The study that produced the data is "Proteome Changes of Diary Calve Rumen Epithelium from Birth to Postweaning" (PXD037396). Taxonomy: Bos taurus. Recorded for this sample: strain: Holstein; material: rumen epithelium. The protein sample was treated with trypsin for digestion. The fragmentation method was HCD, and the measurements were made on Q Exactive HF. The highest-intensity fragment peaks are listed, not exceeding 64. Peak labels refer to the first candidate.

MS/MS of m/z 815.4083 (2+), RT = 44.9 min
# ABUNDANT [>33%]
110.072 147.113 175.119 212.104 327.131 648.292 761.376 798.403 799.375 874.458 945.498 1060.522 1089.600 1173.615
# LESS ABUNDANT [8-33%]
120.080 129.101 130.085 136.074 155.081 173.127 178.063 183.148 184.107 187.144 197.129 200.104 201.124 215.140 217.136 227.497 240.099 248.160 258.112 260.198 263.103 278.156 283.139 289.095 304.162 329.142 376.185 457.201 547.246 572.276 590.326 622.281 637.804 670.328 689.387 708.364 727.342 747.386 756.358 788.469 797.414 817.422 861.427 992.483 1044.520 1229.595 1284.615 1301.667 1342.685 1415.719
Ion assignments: 175.119 is y1+; 304.162 is y2+; 547.246 is y4+; 648.292 is y5+; 761.376 is y6+; 874.458 is y7+; 945.498 is y8+; 1060.522 is y9+; 1173.615 is y10+; 1301.667 is y11+; 200.104 is b3+; 329.142 is b4+; 457.201 is b5+; 756.358 is b8+
Proposed sequence: AGAEQLDALLTNEER
Estimated confidence: very high
Elemental formula: C67H112N20O27
Calculated mass: 1628.8006 Da
Precursor mass error: +0.9 ppm
Intensity explained: 35%
Cleavages seen: 11 of 14
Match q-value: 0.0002
Species: Bos taurus
Precursor neutral mass: 1628.802 Da
Order taken from the database: A1-A3, N12-E13